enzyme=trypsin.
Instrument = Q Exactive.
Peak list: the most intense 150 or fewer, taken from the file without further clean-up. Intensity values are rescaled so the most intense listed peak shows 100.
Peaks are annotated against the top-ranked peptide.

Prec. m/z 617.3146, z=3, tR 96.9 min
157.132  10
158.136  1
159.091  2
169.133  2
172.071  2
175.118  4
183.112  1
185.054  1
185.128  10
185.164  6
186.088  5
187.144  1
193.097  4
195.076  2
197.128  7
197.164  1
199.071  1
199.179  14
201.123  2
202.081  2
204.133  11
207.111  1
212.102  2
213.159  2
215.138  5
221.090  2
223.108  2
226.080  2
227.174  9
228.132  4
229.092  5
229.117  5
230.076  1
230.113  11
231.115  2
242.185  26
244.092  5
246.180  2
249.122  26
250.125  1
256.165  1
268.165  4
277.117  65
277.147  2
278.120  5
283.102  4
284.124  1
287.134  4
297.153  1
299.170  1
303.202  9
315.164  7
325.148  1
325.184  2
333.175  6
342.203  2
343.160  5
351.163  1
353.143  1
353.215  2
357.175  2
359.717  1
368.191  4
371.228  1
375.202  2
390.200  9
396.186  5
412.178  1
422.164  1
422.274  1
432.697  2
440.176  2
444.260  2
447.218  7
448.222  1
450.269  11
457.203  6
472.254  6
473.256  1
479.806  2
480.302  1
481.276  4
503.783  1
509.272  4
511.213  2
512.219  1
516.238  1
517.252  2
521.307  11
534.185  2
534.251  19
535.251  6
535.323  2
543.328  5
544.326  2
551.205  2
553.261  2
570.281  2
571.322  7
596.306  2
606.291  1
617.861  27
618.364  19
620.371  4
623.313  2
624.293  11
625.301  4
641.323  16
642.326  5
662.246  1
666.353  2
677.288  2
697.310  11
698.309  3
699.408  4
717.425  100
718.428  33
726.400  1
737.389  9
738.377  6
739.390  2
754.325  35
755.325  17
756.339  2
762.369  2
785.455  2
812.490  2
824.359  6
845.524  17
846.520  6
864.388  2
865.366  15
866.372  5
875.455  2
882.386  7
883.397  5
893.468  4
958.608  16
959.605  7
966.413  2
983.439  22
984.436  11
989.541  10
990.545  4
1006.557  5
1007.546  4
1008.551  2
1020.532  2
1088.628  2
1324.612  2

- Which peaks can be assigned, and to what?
  204.13: y2 +GK | 333.18: y3 +E | 447.22: y4 +N | 534.25: y5 +S | 697.31: y6 +Y | 754.33: y7 +G | 882.39: y8 +Q | 983.44: y9 +T | 185.13: b2 +LA | 299.17: b3 +N | 641.32: b7 | 315.16: y3-18 | 516.24: y5-18 | 864.39: y8-18 | 865.37: y8-17 | 432.70: y8-18^2+ | 966.41: y9-17 | 596.31: y11-18^2+ | 396.19: b5-17 | 509.27: b6-17 | 623.31: b7-18 | 624.29: b7-17 | 737.39: b8-17 | 157.13: a2 | 228.13: int GGI | 229.09: int NGG | 287.13: int TQG | 342.20: int IDL | 343.16: int GGID | 422.16: int GYSN | 158.14: a2 isotope | 448.22: y4 isotope | 535.25: y5 isotope | 625.30: b7-17 isotope | 642.33: b7 isotope | 698.31: y6 isotope | 755.33: y7 isotope | 866.37: y8-17 isotope | 883.40: y8 isotope | 984.44: y9 isotope

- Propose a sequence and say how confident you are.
  LANGGIDLITQGYSNEGK 0.99

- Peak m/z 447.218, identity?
  m/z 447.218 is assigned as y4, that is, the last 4 residues (NEGK), charge 1+.

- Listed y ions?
  y2, y3, y4, y5, y6, y7, y8 and y9.